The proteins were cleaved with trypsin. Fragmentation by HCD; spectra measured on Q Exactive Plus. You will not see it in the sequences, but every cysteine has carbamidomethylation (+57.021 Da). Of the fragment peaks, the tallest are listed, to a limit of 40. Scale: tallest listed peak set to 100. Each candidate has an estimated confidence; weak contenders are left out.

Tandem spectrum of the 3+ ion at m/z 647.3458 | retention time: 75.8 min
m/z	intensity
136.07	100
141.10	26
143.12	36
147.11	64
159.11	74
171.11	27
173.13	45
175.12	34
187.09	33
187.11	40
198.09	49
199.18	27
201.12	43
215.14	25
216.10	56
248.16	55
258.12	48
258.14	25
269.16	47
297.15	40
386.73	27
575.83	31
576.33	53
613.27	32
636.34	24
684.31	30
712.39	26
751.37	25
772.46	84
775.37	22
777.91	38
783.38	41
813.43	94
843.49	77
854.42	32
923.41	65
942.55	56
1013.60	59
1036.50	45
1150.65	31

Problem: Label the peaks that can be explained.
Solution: 147.11 is y1, 248.16 is y2, 576.33 is y6, 772.46 is y8, 386.73 is y8^2, 843.49 is y9, 942.55 is y10, 1013.60 is y11, 1150.65 is y12, 575.83 is y12^2, 712.39 is y15^2, 777.91 is y16^2, 813.43 is y17^2, 216.10 is b3, 201.12 is y4-NH3^2, 198.09 is b3-H2O, 297.15 is b4-H2O, 143.12 is internal-VA-CO, 159.11 is internal-SV-CO, 171.11 is internal-VA, 187.11 is internal-SV, 215.14 is internal-IT, 258.14 is internal-ASV

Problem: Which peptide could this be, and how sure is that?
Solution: GASVAMTTAHAVAPVASGITK
Estimated confidence: confident, 99%
Likely co-fragmented peptide: AWLGDDYAQVR [z=2] - 175.12 is y1, 258.12 is b2, 636.34 is y5, 751.37 is y6, 923.41 is y8, 1036.50 is y9